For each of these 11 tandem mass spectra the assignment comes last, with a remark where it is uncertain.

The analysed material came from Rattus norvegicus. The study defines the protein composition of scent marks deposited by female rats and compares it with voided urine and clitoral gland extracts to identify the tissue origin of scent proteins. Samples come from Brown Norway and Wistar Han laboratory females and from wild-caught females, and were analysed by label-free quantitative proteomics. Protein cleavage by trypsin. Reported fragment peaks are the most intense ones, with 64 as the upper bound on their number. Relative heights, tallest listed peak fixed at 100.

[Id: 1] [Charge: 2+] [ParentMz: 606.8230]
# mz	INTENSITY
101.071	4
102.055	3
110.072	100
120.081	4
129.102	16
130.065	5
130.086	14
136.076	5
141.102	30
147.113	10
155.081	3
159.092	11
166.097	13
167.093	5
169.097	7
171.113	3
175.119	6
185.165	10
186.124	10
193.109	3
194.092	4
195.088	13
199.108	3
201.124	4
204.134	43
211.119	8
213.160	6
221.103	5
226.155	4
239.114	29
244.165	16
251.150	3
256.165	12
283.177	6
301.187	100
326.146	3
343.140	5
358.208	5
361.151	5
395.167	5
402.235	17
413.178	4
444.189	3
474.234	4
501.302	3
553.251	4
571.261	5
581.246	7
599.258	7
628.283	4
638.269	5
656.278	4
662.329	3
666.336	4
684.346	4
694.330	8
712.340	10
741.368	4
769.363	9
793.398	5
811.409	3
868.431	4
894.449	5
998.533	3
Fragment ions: -
Best hit: not identified
Measured neutral mass: 1211.631 Da

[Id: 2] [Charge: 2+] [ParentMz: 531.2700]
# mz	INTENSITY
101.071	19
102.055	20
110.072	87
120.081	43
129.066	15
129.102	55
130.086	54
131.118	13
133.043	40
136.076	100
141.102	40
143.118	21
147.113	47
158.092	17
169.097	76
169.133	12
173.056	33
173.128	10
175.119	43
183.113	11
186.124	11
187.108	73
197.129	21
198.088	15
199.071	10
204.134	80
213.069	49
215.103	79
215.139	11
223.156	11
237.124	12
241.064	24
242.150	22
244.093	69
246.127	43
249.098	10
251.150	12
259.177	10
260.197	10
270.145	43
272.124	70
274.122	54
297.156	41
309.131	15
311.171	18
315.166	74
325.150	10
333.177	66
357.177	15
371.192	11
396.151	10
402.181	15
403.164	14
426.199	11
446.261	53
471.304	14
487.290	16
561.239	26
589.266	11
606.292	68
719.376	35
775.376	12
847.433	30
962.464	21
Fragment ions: b2 215.10; y2-H2O 315.17; a2 187.11; b3 272.12; internal-DGA 244.09; y4 606.29; y2 333.18; y1-H2O 129.10; y1-NH3 130.09; y3 446.26; y1 147.11; C(cam) immonium 133.04; y5 719.38; y7 847.43; internal-GAL 242.15; y8 962.46; internal-GALC[Carbamidomethyl] 402.18; internal-DGAL 357.18; y4-NH3 589.27; b4-H2O 325.15
Best hit: VDGALC[Carbamidomethyl]LE[Carbamidomethyl]K
Match probability: 0.70
Measured neutral mass: 1060.525 Da

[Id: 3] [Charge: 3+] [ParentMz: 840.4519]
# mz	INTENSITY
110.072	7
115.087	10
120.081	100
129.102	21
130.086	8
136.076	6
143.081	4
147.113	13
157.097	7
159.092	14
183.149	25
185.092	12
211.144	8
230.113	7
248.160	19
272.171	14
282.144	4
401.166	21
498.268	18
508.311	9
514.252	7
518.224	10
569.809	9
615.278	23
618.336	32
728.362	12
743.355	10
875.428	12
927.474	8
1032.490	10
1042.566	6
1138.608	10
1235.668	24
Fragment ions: F immonium 120.08; y11++ 618.34; internal-PI-CO 183.15; y11 1235.67; internal-PPSFAD 615.28; internal-PSTD 401.17; y1-H2O 129.10; y2 248.16; y1 147.11; internal-SP 185.09; internal-PSFAD 518.22; y10 1138.61; a2 115.09; b8 743.36; y10++ 569.81; y4 508.31; b10 927.47; y1-NH3 130.09; internal-PI 211.14; b3 230.11; internal-PSTDI 514.25; internal-SP-CO 157.10; internal-PPS 282.14; b2 143.08
Best hit: AASPSTDILAFPIPPSFADIFLTK
Match probability: 0.90
Chemical formula: C120H183N25O34
Precursor mass error: -0.8 ppm
Measured neutral mass: 2518.334 Da
Termini: one end was not made by the enzyme
Stretches of unproven order: P4-I8, L9-A10, F11-I13, P15-I20, F21-L22

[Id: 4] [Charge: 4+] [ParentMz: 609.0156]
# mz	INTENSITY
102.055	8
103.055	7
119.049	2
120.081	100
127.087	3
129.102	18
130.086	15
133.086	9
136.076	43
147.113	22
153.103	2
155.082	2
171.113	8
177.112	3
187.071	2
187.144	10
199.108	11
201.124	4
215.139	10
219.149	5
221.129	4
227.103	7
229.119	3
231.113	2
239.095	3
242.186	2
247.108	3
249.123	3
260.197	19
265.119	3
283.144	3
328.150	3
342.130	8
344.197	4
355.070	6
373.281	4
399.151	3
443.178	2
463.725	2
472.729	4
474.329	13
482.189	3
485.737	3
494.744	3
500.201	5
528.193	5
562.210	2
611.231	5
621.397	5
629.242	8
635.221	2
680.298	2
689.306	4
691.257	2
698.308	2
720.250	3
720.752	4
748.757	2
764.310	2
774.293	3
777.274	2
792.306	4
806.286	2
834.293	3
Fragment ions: F immonium 120.08; Y immonium 136.08; y1 147.11; y2 260.20; y1-H2O 129.10; y1-NH3 130.09; y4 474.33; b2 199.11; y3++ 187.14; internal-TI 215.14; E immonium 102.06; internal-PED 342.13; b6 629.24; a2 171.11; internal-PE 227.10; y5 621.40; b6-H2O 611.23; b5 500.20; internal-PEDGE 528.19; internal-TF-CO 221.13; y3 373.28; y12-H2O++ 689.31; b7 792.31; internal-VE-CO 201.12; b5-H2O 482.19; internal-TF 249.12; b3 328.15; internal-VE 229.12; b7-H2O 774.29; internal-PEDG 399.15; internal-TF-H2O 231.11; b4 443.18; internal-PEDGEY 691.26; a7 764.31; y2-H2O 242.19; y12++ 698.31; internal-GE 187.07
Best hit: TPEDGEYFVEYDGGNTFTILK plus a calcium ion in place of two protons (+37.947 Da), site not determined
Match probability: 0.90
Measured neutral mass: 2432.033 Da

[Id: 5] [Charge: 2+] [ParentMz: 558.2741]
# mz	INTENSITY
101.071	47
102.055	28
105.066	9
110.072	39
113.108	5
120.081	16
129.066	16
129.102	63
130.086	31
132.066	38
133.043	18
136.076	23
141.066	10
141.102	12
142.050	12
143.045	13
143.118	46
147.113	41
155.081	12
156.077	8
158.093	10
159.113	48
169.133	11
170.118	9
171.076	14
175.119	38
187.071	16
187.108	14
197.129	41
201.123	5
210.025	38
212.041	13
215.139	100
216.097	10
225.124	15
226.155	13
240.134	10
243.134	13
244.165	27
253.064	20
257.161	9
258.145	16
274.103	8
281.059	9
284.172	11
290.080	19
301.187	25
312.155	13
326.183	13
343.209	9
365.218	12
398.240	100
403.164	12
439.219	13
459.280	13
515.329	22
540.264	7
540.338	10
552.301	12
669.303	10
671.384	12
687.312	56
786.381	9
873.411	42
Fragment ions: a2 215.14; y4 398.24; y1-H2O 129.10; y6 687.31; y8 873.41; y1 147.11; y1-NH3 130.09; a1 102.06; y2 244.17; y3 301.19; C(cam) immonium 133.04; b2-H2O 225.12; b2 243.13; y2-H2O 226.16; b3-H2O 312.16; y6-H2O 669.30; y7 786.38; b5-H2O 540.26
Best hit: ELSVEC[Carbamidomethyl]PGPK
Match probability: 0.99
Chemical formula: C47H78N12O17S
Precursor mass error: +0.7 ppm
Measured neutral mass: 1114.534 Da
Stretches of unproven order: E1-L2, E5-C6

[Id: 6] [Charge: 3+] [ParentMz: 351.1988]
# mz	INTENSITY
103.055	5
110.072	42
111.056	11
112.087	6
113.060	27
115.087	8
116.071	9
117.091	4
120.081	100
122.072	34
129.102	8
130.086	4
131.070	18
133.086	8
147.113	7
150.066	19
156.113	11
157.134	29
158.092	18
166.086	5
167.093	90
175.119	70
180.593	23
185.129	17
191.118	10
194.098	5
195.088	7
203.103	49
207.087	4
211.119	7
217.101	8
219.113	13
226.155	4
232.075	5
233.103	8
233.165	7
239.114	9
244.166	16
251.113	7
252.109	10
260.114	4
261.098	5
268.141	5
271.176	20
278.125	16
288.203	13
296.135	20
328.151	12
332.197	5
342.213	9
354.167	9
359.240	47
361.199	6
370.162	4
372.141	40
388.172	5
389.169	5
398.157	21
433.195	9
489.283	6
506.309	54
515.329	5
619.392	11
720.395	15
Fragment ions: F immonium 120.08; a1 167.09; y1 175.12; y4 506.31; y3 359.24; H immonium 110.07; internal-AL-CO 157.13; b2 296.14; y2-NH3 271.18; y1-NH3 158.09; internal-AL 185.13; b2-H2O 278.13; internal-FA 219.11; y2 288.20; y5 619.39; internal-FA-CO 191.12; b3 433.20; internal-TH 239.11; y3-NH3 342.21; b3++ 217.10; internal-TH-CO 211.12; R-NH3 immonium 112.09; y4-NH3 489.28; a2 268.14; internal-LFA 332.20
Best hit: H[Carbamidomethyl]THLFALR
Match probability: 0.45
Lower-ranked matches: [Carbamidomethyl]-HTHLFALR (0.40)
Same sequence; the site is what is uncertain.
Measured neutral mass: 1050.575 Da

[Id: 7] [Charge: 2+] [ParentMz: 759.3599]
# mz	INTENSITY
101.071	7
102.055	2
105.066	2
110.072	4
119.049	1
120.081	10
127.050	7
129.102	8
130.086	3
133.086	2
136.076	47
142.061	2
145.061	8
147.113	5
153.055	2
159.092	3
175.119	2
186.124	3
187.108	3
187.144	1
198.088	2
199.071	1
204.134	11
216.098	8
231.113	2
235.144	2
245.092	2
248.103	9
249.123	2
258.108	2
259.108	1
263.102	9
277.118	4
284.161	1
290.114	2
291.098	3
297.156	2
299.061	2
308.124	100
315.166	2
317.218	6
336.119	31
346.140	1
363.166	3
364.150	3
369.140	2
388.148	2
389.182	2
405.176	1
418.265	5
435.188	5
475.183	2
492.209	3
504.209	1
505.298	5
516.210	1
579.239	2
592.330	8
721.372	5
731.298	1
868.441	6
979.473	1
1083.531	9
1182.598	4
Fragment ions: a2 308.12; Y immonium 136.08; b2 336.12; y2 204.13; F immonium 120.08; y10 1083.53; a1 145.06; y6 592.33; internal-SQ 216.10; y1-H2O 129.10; Q immonium 101.07; y3 317.22; y8 868.44; y4 418.27; y5 505.30; y1 147.11; b3 435.19; y7 721.37; y11 1182.60; internal-FE 277.12; internal-FES 364.15; internal-SQF 363.17; y2-H2O 186.12; y1-NH3 130.09; internal-SQFE 492.21; y2-NH3 187.11; internal-VSQ 315.17; internal-FE-CO 249.12; internal-SQ-H2O 198.09; E immonium 102.06; internal-VSQ-H2O 297.16; y9-NH3 979.47; internal-FES-H2O 346.14; internal-FE-H2O 259.11; b4-H2O 504.21; internal-QFE 405.18
Best hit: [Carbamidomethyl]-DYVSQFESSTLGK
Match probability: 0.60
Lower-ranked matches: D[Carbamidomethyl]YVSQFESSTLGK (0.10)
Same sequence; the site is what is uncertain.
Measured neutral mass: 1516.705 Da

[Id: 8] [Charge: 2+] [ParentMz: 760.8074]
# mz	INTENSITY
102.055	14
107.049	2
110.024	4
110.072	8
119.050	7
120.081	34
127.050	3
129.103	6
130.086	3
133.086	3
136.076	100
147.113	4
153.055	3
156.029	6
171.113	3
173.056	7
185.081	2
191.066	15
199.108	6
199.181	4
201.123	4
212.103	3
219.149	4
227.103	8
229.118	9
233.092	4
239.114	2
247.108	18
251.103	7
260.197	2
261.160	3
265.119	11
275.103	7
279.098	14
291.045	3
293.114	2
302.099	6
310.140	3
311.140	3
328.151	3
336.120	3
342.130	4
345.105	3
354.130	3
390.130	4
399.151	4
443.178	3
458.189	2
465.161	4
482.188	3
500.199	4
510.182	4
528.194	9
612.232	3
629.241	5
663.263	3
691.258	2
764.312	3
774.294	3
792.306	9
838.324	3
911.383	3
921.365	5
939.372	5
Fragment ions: Y immonium 136.08; F immonium 120.08; y2 191.07; E immonium 102.06; internal-YD 279.10; internal-EY-CO 265.12; b7 792.31; internal-PEDGE 528.19; internal-VE 229.12; internal-PE 227.10; internal-YD-CO 251.10; y2-H2O 173.06; internal-EY-H2O 275.10; b2 199.11; internal-EDG 302.10; b6 629.24; b8 939.37; b8-H2O 921.37; b5 500.20; internal-PED 342.13; internal-VE-CO 201.12; internal-PEDG 399.15; y4-H2O 465.16; a2 171.11; y3 354.13; b7-H2O 774.29; internal-YF 311.14; b5-H2O 482.19; b3 328.15; a7 764.31; b4 443.18; a8 911.38; y3-H2O 336.12; b3-H2O 310.14; internal-EY 293.11; internal-PEDGEY 691.26
Best hit: TPEDGEYFVEYDG
Match probability: 0.99
Chemical formula: C68H89N13O27
Precursor mass error: +0.8 ppm
Measured neutral mass: 1519.600 Da
Termini: one end was not made by the enzyme
Stretches of unproven order: T1-P2, V9-E10, D12-G13

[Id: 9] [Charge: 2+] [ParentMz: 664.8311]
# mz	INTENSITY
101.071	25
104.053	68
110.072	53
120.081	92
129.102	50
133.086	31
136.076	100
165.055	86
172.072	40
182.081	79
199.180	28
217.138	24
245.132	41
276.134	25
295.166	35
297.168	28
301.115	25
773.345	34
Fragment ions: Y immonium 136.08; F immonium 120.08; y1 182.08; M immonium 104.05; internal-LM 245.13; b2 172.07; y2 295.17; b7-NH3 773.35; internal-FQ 276.13; Q immonium 101.07; b3 301.12; internal-LM-CO 217.14
Best hit: NGETFQLMLLY
Match probability: 0.80
Measured neutral mass: 1327.648 Da

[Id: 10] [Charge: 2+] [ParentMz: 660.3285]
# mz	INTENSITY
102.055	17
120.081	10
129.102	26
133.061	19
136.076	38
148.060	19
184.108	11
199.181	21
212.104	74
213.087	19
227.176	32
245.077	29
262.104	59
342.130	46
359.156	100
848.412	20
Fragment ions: y3 359.16; internal-PN 212.10; y2 262.10; y3-NH3 342.13; Y immonium 136.08; y2-NH3 245.08; b7 848.41; y1 148.06; E immonium 102.06; internal-PN-CO 184.11
Best hit: KLAEEYNIPNE
Match probability: 0.90
Chemical formula: C58H90N14O21
Precursor mass error: +1.5 ppm
Organism: Rattus norvegicus
Measured neutral mass: 1318.642 Da
Termini: one end was not made by the enzyme
Stretches of unproven order: K1-N7

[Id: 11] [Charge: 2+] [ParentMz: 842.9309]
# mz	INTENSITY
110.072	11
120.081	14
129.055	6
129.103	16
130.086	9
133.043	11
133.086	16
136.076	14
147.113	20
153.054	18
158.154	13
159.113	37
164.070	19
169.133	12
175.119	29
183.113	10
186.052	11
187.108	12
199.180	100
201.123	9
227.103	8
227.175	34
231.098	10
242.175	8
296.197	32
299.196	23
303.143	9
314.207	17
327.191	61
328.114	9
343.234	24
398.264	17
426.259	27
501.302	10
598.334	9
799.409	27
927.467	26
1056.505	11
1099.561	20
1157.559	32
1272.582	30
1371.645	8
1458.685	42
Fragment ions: a2 199.18; y12 1458.69; internal-SV-CO 159.11; b2 227.18; b3-H2O 296.20; y9 1157.56; y10 1272.58; y1 175.12; y6 799.41; y7 927.47; b3 314.21; F immonium 120.08; Y immonium 136.08; internal-SV 187.11; y8 1056.51; internal-TE 231.10; internal-IS-H2O 183.11; internal-IS 201.12; y4 598.33; y11 1371.65
Best hit: LISVDTEQSNFYLR
Match probability: 0.99
Chemical formula: C75H117N19O25
Precursor mass error: +0.3 ppm
Organism: Rattus norvegicus
Measured neutral mass: 1683.847 Da
Termini: one end was not made by the enzyme
Stretches of unproven order: S9-N10, F11-L13